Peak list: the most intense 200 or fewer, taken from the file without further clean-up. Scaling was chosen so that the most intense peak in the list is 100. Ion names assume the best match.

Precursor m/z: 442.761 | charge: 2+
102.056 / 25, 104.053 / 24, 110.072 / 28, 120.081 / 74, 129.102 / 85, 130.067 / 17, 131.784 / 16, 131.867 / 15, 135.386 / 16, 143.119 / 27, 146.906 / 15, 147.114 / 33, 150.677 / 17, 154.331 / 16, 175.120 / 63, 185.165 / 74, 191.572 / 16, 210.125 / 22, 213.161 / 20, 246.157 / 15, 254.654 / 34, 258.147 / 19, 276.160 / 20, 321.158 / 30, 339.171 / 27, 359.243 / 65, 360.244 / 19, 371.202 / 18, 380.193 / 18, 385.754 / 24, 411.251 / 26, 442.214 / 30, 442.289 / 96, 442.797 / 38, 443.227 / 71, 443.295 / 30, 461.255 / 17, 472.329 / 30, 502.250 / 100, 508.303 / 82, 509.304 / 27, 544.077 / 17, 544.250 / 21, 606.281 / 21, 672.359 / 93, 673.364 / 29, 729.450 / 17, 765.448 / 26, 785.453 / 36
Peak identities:
147.114 y1
276.160 y2
502.250 y4
672.359 y6
785.453 y7
213.161 b2
129.102 y1-H2O
258.147 y2-H2O
185.165 a2
102.056 imm(E)
673.364 y6 M+1
Top hit: VLGLPEEK
Conf.: near certain, 98%
Mods: none
Calculated mass: 883.5015 Da
Matched intensity: 31%
Neutral mass: 883.507 Da

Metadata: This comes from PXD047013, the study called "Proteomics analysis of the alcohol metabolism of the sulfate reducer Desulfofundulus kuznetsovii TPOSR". The sample comes from Desulfofundulus sp. TPOSR. The sample: strain: TPOSR (DSM 110707); genome: GCF_011393055.1; material: cells; treatment: lactate (20 mM) as electron donor; time: mid-exponential phase. Cleavage enzyme: trypsin. Fragmentation was carried out by HCD, with Orbitrap Exploris 480 as the instrument.